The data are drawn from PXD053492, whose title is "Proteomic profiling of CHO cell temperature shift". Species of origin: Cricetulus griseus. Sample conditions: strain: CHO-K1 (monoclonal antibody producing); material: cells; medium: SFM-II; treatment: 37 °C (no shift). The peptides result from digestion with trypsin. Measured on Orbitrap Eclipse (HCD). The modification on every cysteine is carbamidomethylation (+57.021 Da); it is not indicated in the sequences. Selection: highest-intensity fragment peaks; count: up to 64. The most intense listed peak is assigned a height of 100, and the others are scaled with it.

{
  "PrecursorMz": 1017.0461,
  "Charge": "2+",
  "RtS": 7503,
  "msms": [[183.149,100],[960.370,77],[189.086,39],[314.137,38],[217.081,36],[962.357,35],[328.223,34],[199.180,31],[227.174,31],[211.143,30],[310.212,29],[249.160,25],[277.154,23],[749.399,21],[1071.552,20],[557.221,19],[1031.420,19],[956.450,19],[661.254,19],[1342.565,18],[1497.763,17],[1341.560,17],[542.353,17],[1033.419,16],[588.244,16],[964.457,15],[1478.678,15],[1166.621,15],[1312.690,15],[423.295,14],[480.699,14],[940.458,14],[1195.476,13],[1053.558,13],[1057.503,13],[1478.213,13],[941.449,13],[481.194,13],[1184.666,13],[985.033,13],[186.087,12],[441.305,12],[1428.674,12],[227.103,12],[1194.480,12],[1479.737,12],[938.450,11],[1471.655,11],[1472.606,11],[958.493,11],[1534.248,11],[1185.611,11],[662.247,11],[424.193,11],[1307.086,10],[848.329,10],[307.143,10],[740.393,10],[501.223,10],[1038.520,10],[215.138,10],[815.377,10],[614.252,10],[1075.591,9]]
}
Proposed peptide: IITITGTQDQIQNAQYLL [probable, 85%] or another sequence or form [unlikely, 15%]
Modifications: none
Formula: C90H149N23O30
Explained intensity: 22%
Cleavages seen: 8 of 17
Observed mass: 2032.078 Da
Termini: one end was not made by the enzyme
Residues the ladder does not order: G6-Q10, N13-A14, Q15-L18
Matched peaks:
199.180	a2
227.174	b2
310.212	b3-18
328.223	b3
423.295	b4-18
441.305	b4
542.353	b5
1053.558	b10-18
1071.552	b10
1166.621	b11-18
1184.666	b11
1312.690	b12
1497.763	b14